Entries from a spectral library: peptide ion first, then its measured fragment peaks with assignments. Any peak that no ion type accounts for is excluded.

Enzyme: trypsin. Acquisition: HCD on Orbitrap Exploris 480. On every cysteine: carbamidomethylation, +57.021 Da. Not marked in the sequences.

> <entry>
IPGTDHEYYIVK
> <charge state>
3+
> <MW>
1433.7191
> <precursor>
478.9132
1076.467  37 (b9);
814.434  13 (y6);
685.389  16 (y5);
661.323  33 (y11(2+));
637.260  18 (PGTDHE internal);
612.797  42 (y10(2+));
508.218  15 (PGTDH internal);
441.218  44 (y11(3+));
371.155  14 (PGTD internal);
246.182  46 (y2);
147.113  90 (y1);
136.076  100 (Y immonium);
130.086  56 (y1-17);
129.102  61 (y1-18)
//
How sure: 99%

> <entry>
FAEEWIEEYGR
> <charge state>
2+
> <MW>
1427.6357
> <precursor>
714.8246
1281.580  20 (y10);
1210.538  44 (y9);
1192.523  7 (y9-18);
1081.495  46 (y8);
1063.493  7 (y8-18);
952.451  79 (y7);
766.372  76 (y6);
663.274  6 (b5);
653.288  70 (y5);
635.277  12 (y5-18);
524.246  28 (y4);
477.197  9 (b4);
445.174  6 (EEW internal);
395.204  22 (y3);
378.180  4 (y3-17);
348.155  24 (b3);
330.129  11 (AEE internal);
316.128  6 (EW internal);
259.092  19 (EE internal);
241.082  6 (EE-18 internal);
232.141  11 (y2);
231.097  6 (EE-28 internal);
219.113  61 (b2);
215.114  4 (y2-17);
201.087  14 (AE internal);
191.118  62 (a2);
175.119  9 (y1);
173.093  5 (AE-28 internal);
159.092  20 (W immonium);
136.076  6 (Y immonium);
120.081  100 (F immonium)
//
How sure: 99%

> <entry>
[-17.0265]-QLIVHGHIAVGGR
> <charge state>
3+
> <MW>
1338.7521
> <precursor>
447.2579
768.412  25 (b7);
766.429  24 (y8);
740.419  15 (a7);
709.410  10 (y7);
631.362  12 (b6);
572.351  24 (y6);
459.267  65 (y5);
452.248  39 (y9(2+));
388.231  37 (y4);
384.715  11 (b7(2+));
376.198  10 (b7-17(2+));
371.210  10 (y4-17);
310.213  11 (a3);
289.160  23 (y3);
272.136  10 (y3-17);
207.113  100 (b2-18);
197.129  24 (a2);
195.088  26 (HG internal);
175.119  33 (y1);
158.093  14 (y1-17)
//
How sure: 99%